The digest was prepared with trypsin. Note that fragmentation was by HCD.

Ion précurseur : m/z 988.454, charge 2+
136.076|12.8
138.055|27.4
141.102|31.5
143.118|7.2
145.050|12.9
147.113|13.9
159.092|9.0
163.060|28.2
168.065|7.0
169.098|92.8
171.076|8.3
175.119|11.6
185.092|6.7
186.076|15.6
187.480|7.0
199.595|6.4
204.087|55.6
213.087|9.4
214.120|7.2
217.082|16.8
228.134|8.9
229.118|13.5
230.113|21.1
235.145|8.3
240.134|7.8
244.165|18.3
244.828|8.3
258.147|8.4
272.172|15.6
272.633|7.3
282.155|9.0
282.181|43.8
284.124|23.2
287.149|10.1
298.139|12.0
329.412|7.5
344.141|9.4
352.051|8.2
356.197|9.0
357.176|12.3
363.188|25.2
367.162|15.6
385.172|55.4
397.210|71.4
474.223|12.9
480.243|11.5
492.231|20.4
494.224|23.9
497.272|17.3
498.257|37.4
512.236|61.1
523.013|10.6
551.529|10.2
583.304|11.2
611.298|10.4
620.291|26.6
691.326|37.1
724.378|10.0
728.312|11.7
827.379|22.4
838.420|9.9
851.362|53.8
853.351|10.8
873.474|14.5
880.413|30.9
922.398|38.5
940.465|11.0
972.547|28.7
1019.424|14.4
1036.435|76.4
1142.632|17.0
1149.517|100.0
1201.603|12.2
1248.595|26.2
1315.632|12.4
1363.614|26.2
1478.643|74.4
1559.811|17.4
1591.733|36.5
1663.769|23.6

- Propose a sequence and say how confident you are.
  #1 TDPALDDVLNAC(cam)AQESEK (99%)

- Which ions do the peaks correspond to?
  y1 147.113
y3 363.188
y4 492.231
y5 620.291
y6 691.326
y7 851.362
y8 922.398
y9 1036.435
y10 1149.517
y11 1248.595
y12 1363.614
y13 1478.643
y14 1591.733
y16(2+) 880.413
b2 217.082
b4 385.172
b5 498.257
b7 728.312
b8 827.379
b9 940.465
y2-H2O 258.147
y4-H2O 474.223
y9-NH3 1019.424
b4-H2O 367.162
b5-H2O 480.243
a4 357.176
int PA-CO 141.102
int PA 169.098
int DP-CO 185.092
int DP 213.087
int LN 228.134
int LD 229.118
int PAL 282.181
int DPA 284.124
int DPAL 397.210
int PALDD 512.236

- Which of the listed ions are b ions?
  b2, b4, b5, b7, b8 and b9.

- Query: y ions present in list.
  y1, y3, y4, y5, y6, y7, y8, y9, y10, y11, y12, y13, y14 and y16.